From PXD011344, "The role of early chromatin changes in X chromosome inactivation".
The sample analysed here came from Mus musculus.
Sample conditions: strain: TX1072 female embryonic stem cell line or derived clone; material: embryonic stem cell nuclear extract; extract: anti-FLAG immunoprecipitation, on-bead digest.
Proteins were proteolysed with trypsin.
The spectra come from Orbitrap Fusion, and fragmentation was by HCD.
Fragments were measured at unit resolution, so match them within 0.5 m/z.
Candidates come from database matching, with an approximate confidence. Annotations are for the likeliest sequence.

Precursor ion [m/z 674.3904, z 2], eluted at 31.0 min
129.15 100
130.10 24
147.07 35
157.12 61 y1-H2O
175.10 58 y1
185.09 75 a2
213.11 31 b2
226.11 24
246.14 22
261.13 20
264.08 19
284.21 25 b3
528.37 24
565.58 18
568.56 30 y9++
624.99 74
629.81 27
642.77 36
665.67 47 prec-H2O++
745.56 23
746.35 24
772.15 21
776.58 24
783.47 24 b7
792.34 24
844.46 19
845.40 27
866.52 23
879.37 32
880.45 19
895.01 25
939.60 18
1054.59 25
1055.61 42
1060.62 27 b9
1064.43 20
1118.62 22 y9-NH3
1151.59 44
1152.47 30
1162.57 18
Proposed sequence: LVAIRTEYNLR [98%]
Modified residues: none
Error: -0.6 ppm
Explained intensity: 31%
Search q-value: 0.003
Protein's organism: Mus musculus
Measured neutral mass: 1346.766 Da
Order taken from the database: L1-V2, I4-E7, Y8-N9